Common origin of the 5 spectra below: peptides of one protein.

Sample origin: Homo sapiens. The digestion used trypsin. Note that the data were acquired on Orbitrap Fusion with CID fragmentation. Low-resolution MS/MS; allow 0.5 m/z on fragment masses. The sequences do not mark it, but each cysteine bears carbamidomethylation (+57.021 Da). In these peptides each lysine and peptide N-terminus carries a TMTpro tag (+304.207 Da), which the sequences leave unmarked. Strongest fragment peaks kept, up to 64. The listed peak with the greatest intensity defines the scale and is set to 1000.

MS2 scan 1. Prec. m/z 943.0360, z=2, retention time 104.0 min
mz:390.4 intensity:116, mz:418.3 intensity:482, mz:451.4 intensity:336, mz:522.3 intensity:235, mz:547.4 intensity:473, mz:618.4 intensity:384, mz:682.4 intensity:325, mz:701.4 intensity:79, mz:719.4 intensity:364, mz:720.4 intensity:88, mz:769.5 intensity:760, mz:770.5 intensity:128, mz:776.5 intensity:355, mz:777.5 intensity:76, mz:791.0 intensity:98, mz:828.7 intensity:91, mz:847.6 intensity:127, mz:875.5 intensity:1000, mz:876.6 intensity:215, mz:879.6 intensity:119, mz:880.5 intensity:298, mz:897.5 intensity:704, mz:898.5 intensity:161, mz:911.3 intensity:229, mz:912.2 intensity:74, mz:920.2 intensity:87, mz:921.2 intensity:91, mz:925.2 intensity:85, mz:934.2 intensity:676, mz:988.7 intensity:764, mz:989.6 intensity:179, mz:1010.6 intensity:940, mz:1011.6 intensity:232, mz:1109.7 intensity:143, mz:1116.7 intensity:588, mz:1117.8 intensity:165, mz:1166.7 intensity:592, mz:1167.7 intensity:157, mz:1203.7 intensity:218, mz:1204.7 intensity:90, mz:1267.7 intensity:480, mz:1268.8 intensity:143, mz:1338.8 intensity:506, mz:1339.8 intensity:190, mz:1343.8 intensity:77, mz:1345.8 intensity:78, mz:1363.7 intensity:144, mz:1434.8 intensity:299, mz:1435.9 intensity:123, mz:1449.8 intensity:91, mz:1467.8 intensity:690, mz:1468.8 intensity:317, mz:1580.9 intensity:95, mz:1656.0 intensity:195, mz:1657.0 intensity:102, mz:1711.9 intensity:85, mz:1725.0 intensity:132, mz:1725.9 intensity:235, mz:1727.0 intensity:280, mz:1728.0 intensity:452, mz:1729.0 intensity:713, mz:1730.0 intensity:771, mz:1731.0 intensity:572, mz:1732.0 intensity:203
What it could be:
1. IEATGVIQSCAK	0.99
Fragment matches: y1 451.4 | y2 522.3 | y3 682.4 | y4 769.5 | y5 897.5 | y6 1010.6 | y7 1109.7 | y8 1166.7 | y9 1267.7 | y10 1338.8 | y11 1467.8 | b1 418.3 | b2 547.4 | b3 618.4 | b4 719.4 | b5 776.5 | b6 875.5 | b7 988.7 | b8 1116.7 | b9 1203.7 | b10 1363.7 | b11 1434.8 | y5-H2O 879.6 | y5-NH3 880.5 | y11-H2O 1449.8 | b4-H2O 701.4 | b10-H2O 1345.8 | a1 390.4 | a6 847.6 | precursor-H2O 2+ 934.2 | b4 13C 720.4 | y4 13C 770.5 | b5 13C 777.5 | b6 13C 876.6 | y5 13C 898.5 | b7 13C 989.6 | y6 13C 1011.6 | b8 13C 1117.8 | y8 13C 1167.7 | b9 13C 1204.7 | y9 13C 1268.8 | y10 13C 1339.8 | b11 13C 1435.9 | y11 13C 1468.8

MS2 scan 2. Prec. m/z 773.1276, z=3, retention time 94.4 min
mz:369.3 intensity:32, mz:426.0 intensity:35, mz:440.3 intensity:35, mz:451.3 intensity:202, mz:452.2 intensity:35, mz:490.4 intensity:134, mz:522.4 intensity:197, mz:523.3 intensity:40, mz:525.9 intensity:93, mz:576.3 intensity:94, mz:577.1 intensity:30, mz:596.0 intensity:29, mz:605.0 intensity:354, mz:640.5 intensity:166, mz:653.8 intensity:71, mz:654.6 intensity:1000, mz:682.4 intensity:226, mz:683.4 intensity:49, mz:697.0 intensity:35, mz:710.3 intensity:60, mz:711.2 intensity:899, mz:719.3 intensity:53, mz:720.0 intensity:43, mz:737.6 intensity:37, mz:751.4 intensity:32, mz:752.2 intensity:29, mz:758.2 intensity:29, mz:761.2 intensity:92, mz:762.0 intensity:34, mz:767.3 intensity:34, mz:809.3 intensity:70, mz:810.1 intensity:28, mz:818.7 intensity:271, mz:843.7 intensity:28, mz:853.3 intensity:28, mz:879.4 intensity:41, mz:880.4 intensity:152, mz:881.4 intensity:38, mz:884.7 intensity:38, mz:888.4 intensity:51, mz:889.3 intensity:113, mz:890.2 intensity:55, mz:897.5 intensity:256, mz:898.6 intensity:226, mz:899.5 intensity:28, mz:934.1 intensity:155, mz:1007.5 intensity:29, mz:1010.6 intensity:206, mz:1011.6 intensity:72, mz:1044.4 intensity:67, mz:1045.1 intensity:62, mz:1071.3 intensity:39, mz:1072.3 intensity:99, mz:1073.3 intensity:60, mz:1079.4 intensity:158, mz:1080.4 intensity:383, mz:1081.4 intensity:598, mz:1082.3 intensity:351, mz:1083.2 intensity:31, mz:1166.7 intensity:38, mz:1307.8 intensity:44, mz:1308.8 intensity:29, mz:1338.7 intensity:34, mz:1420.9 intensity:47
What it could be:
1. KIEATGVIQSCAK	0.99
Fragment matches: y1 451.3 | y2 522.4 | y3 682.4 | y5 897.5 | y6 1010.6 | y8 1166.7 | y10 1338.7 | b1 737.6 | b1 2+ 369.3 | b2 2+ 426.0 | b3 2+ 490.4 | b4 2+ 525.9 | b5 2+ 576.3 | b6 2+ 605.0 | b7 1307.8 | b7 2+ 654.6 | b8 1420.9 | b8 2+ 711.2 | b10 2+ 818.7 | b12 2+ 934.1 | y4-H2O 751.4 | y5-H2O 879.4 | y5-NH3 880.4 | y1 13C 452.2 | y2 13C 523.3 | y3 13C 683.4 | y5-NH3 13C 881.4 | y6 13C 1011.6 | b7 13C 1308.8

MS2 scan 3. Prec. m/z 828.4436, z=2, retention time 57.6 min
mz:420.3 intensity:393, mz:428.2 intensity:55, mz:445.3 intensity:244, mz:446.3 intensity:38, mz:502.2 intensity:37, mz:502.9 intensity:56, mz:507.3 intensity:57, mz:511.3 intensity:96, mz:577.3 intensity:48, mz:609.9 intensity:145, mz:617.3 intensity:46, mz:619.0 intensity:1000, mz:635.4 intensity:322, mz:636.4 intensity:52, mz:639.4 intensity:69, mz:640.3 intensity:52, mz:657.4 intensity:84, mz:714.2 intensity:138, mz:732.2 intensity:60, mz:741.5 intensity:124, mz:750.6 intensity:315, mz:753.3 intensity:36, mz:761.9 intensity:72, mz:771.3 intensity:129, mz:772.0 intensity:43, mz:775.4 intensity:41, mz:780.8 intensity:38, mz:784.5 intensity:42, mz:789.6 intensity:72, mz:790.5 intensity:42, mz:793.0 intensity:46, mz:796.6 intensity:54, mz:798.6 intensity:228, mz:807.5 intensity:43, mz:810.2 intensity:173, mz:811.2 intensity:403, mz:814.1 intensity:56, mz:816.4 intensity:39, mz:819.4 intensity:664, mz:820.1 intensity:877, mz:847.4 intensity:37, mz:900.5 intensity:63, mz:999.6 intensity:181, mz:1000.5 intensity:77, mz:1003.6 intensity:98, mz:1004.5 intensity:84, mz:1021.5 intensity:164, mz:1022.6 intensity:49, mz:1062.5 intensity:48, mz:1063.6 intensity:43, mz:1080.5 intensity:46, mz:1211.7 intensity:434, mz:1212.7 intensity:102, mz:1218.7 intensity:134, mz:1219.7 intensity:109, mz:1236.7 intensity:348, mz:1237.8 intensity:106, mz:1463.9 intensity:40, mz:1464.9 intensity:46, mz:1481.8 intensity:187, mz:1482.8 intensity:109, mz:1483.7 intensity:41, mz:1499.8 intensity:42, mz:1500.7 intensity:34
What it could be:
1. DSQPPAVPDNRR	0.99
Fragment matches: y3 445.3 | y5 657.4 | y9 1021.5 | y9 2+ 511.3 | y11 1236.7 | y11 2+ 619.0 | b1 420.3 | b2 507.3 | b3 635.4 | b6 900.5 | b7 999.6 | b9 1211.7 | b11 1481.8 | b11 2+ 741.5 | y3-NH3 428.2 | y5-H2O 639.4 | y9-H2O 1003.6 | y11-H2O 1218.7 | y11-H2O 2+ 609.9 | b3-H2O 617.3 | b11-H2O 1463.9 | b11-NH3 1464.9 | precursor-H2O 2+ 819.4 | y3 13C 446.3 | b3 13C 636.4 | b7 13C 1000.5 | y9 13C 1022.6 | b9 13C 1212.7 | y11-H2O 13C 1219.7 | y11 13C 1237.8 | b11 13C 1482.8

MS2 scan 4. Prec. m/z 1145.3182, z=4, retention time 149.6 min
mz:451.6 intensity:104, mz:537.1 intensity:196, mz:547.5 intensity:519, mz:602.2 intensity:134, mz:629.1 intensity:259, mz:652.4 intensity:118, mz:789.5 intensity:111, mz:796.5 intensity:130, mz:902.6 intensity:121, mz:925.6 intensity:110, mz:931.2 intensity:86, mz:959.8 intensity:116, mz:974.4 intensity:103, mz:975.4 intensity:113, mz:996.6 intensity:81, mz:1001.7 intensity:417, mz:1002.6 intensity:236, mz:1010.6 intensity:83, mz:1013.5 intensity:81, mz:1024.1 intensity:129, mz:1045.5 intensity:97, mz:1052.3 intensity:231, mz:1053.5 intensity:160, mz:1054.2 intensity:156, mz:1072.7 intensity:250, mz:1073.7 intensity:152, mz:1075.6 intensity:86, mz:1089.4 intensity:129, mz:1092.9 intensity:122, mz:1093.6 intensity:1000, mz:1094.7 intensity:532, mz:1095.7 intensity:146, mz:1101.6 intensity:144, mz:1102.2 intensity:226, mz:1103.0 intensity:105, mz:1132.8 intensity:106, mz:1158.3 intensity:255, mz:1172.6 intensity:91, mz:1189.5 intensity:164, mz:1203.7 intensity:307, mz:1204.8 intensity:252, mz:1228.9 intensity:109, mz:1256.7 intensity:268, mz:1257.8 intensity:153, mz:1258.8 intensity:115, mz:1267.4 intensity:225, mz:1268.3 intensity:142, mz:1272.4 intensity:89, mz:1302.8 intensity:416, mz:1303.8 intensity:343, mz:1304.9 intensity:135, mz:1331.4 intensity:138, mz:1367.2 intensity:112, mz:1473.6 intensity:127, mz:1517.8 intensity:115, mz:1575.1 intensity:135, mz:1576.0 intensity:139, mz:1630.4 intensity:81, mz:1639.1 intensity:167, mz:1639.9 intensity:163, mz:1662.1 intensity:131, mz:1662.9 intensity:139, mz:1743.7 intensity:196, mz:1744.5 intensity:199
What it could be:
1. QLQDLVAMVQDDDAAQGVISASASNLDDFYPAEEDTK	0.99
Fragment matches: y4 796.5 | y5 925.6 | y6 996.6 | y7 1093.6 | y7 2+ 547.5 | y8 1256.7 | y8 2+ 629.1 | y13 2+ 931.2 | y18 2+ 1132.8 | y21 2+ 1267.4 | y22 2+ 1331.4 | y27 2+ 1575.1 | y28 2+ 1639.1 | b4 789.5 | b5 902.6 | b6 1001.7 | b7 1072.7 | b8 1203.7 | b9 1302.8 | b18 2+ 1101.6 | b19 2+ 1158.3 | b26 2+ 1473.6 | b29 2+ 1662.1 | b30 2+ 1743.7 | y7-H2O 1075.6 | b6 13C 1002.6 | b7 13C 1073.7 | y7 13C 1094.7 | b8 13C 1204.8 | y8 13C 1257.8 | b9 13C 1303.8

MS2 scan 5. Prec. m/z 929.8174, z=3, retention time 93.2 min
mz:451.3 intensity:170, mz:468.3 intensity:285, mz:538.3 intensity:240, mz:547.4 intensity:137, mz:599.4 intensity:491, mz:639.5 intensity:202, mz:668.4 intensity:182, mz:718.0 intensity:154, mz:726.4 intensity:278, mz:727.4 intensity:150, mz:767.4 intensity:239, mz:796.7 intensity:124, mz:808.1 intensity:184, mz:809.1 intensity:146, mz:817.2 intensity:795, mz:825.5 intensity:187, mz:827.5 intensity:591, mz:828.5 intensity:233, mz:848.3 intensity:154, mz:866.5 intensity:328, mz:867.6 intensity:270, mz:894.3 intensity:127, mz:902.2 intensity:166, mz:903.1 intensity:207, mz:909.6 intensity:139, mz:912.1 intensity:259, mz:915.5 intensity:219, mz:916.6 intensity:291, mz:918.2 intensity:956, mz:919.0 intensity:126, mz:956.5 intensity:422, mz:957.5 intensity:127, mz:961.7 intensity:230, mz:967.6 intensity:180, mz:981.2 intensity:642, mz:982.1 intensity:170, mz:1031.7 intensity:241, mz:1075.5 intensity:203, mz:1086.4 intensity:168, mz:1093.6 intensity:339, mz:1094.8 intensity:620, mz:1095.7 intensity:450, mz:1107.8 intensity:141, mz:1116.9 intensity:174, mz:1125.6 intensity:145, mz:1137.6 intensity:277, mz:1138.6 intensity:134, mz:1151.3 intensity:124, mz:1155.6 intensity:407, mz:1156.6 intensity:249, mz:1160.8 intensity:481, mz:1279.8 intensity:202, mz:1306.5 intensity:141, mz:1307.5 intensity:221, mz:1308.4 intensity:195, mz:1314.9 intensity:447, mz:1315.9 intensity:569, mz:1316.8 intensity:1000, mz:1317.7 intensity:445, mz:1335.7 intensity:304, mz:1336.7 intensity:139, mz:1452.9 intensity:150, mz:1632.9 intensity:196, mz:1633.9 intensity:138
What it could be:
1. YMPAVTSTPTVNQHETSTSK	0.99
Fragment matches: y1 451.3 | y2 538.3 | y3 639.5 | y4 726.4 | y5 827.5 | y6 956.5 | y7 1093.6 | y7 2+ 547.4 | y9 1335.7 | y12 1632.9 | y12 2+ 817.2 | y15 2+ 961.7 | y18 2+ 1094.8 | y19 2+ 1160.8 | b1 468.3 | b2 599.4 | b4 767.4 | b5 866.5 | b6 967.6 | b8 1155.6 | b11 1452.9 | b13 2+ 848.3 | b14 2+ 916.6 | b15 2+ 981.2 | b16 2+ 1031.7 | b18 2+ 1125.6 | y12-H2O 2+ 808.1 | b8-H2O 1137.6 | y10 2+ or b11-H2O 2+ 718.0 | y4 13C 727.4 | y5 13C 828.5 | y6 13C 957.5 | b8-H2O 13C 1138.6 | b8 13C 1156.6 | y9 13C 1336.7 | y12 13C 1633.9

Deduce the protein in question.
Pericentriolar material 1 protein (PCM1, Q15154).